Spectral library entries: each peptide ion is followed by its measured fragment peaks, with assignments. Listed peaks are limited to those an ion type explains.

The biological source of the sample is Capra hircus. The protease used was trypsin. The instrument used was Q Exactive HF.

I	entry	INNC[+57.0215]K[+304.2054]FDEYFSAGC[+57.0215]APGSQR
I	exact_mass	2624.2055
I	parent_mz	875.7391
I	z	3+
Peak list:
m/z 101.071, Int. 5 = Imm-Q
m/z 112.087, Int. 6 = Imm-R-NH3
m/z 133.043, Int. 15 = Imm-C(cam)
m/z 136.076, Int. 61 = Imm-Y
m/z 155.081, Int. 5 = PG internal
m/z 158.092, Int. 7 = y1-NH3
m/z 159.077, Int. 4 = SA internal
m/z 175.119, Int. 38 = y1
m/z 198.088, Int. 10 = SQ-H2O internal
m/z 200.140, Int. 5 = a2
m/z 207.113, Int. 4 = FS-CO internal
m/z 211.107, Int. 12 = b2-NH3
m/z 216.098, Int. 7 = SQ internal
m/z 217.098, Int. 7 = FS-H2O internal
m/z 218.060, Int. 6 = GC[+57.0215] internal
m/z 228.134, Int. 24 = b2
m/z 229.093, Int. 10 = NN internal
m/z 235.107, Int. 9 = FS internal
m/z 242.114, Int. 7 = PGS internal
m/z 245.076, Int. 12 = DE internal
m/z 263.102, Int. 14 = FD internal
m/z 265.118, Int. 8 = EY-CO internal
m/z 272.646, Int. 7 = y5 2+
m/z 286.152, Int. 6 = y2-NH3
m/z 289.097, Int. 9 = AGC[+57.0215] internal
m/z 293.114, Int. 5 = EY internal
m/z 303.179, Int. 5 = y2
m/z 325.151, Int. 9 = b3-NH3
m/z 342.178, Int. 10 = b3
m/z 370.171, Int. 13 = PGSQ internal
m/z 389.126, Int. 5 = NNC[+57.0215] internal
m/z 392.146, Int. 10 = FDE internal
m/z 408.141, Int. 6 = DEY internal
m/z 447.233, Int. 10 = y4
m/z 527.257, Int. 52 = y5-NH3
m/z 544.284, Int. 100 = y5
m/z 598.290, Int. 13 = y6-NH3
m/z 615.322, Int. 35 = y6
m/z 775.350, Int. 21 = y7
m/z 824.442, Int. 7 = K[+304.2054]FDE internal
m/z 832.372, Int. 81 = y8
m/z 855.438, Int. 10 = C[+57.0215]K[+304.2054]FD internal
m/z 903.409, Int. 48 = y9
m/z 990.441, Int. 85 = y10
m/z 1137.508, Int. 50 = y11
m/z 1300.572, Int. 16 = y12
m/z 1429.613, Int. 8 = y13
m/z 1544.637, Int. 5 = y14
m/z 1691.696, Int. 4 = y15
How sure: 99%

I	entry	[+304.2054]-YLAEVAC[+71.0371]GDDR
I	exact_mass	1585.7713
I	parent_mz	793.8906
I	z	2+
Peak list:
m/z 102.055, Int. 10 = Imm-E
m/z 112.087, Int. 10 = Imm-R-NH3
m/z 136.076, Int. 10 = Imm-Y
m/z 158.092, Int. 11 = y1-NH3
m/z 175.119, Int. 100 = y1
m/z 273.119, Int. 11 = y2-NH3
m/z 290.146, Int. 88 = y2
m/z 305.210, Int. 11 = cleaved tag
m/z 314.172, Int. 6 = LAE internal
m/z 347.102, Int. 7 = C[+71.0371]GD internal
m/z 388.146, Int. 4 = y3-NH3
m/z 440.279, Int. 29 = a1
m/z 462.125, Int. 7 = C[+71.0371]GDD internal
m/z 462.198, Int. 9 = y4
m/z 468.271, Int. 61 = b1
m/z 553.362, Int. 8 = a2
m/z 581.357, Int. 19 = b2
m/z 619.217, Int. 9 = y5-NH3
m/z 636.244, Int. 8 = y5
m/z 652.394, Int. 13 = b3
m/z 690.259, Int. 4 = y6-NH3
m/z 707.277, Int. 15 = y6
m/z 781.436, Int. 21 = b4
m/z 806.345, Int. 26 = y7
m/z 880.512, Int. 5 = b5
m/z 935.387, Int. 12 = y8
m/z 1006.425, Int. 30 = y9
m/z 1119.508, Int. 40 = y10
How sure: 90%

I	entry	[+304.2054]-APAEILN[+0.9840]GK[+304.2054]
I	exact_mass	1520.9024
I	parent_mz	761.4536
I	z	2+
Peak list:
m/z 141.103, Int. 9 = PA-CO internal
m/z 169.097, Int. 9 = PA internal
m/z 298.140, Int. 22 = PAE internal
m/z 305.209, Int. 20 = cleaved tag
m/z 314.171, Int. 2 = AEI internal
m/z 348.251, Int. 12 = a1
m/z 376.245, Int. 100 = b1
m/z 411.224, Int. 12 = PAEI internal
m/z 451.313, Int. 14 = y1
m/z 473.301, Int. 2 = b2
m/z 490.326, Int. 1 = y2-H2O
m/z 508.335, Int. 54 = y2
m/z 516.344, Int. 2 = a3
m/z 524.308, Int. 4 = PAEIL internal
m/z 544.335, Int. 4 = b3
m/z 623.363, Int. 36 = y3
m/z 645.383, Int. 2 = a4
m/z 673.378, Int. 16 = b4
m/z 736.446, Int. 13 = y4
m/z 786.462, Int. 8 = b5
m/z 849.534, Int. 5 = y5
m/z 899.542, Int. 4 = b6
m/z 960.558, Int. 2 = y6-H2O
m/z 978.574, Int. 2 = y6
m/z 1014.580, Int. 3 = b7
m/z 1049.605, Int. 2 = y7
m/z 1128.652, Int. 3 = y8-H2O
m/z 1146.663, Int. 10 = y8
How sure: 99%

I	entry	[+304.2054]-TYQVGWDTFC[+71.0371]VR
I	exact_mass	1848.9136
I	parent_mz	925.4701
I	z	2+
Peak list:
m/z 101.071, Int. 15 = Imm-Q
m/z 112.087, Int. 7 = Imm-R-NH3
m/z 136.076, Int. 20 = Imm-Y
m/z 158.093, Int. 15 = y1-NH3
m/z 159.092, Int. 16 = Imm-W
m/z 175.119, Int. 75 = y1
m/z 257.162, Int. 9 = y2-NH3
m/z 274.188, Int. 9 = y2
m/z 359.136, Int. 8 = GWD internal
m/z 378.263, Int. 5 = a1
m/z 406.258, Int. 45 = b1
m/z 431.206, Int. 29 = y3-NH3
m/z 448.236, Int. 11 = y3
m/z 458.205, Int. 9 = VGWD internal
m/z 460.183, Int. 6 = GWDT internal
m/z 541.328, Int. 12 = a2
m/z 551.310, Int. 10 = b2-H2O
m/z 569.326, Int. 21 = b2
m/z 578.274, Int. 6 = y4-NH3
m/z 595.303, Int. 10 = y4
m/z 669.383, Int. 11 = a3
m/z 696.350, Int. 100 = y5
m/z 794.353, Int. 6 = y6-NH3
m/z 796.451, Int. 11 = b4
m/z 811.378, Int. 8 = y6
m/z 853.470, Int. 9 = b5
m/z 916.959, Int. 7 = p-NH3 2+
m/z 1054.483, Int. 31 = y8
m/z 1153.553, Int. 19 = y9
m/z 1281.604, Int. 9 = y10
m/z 1444.661, Int. 10 = y11
How sure: 90%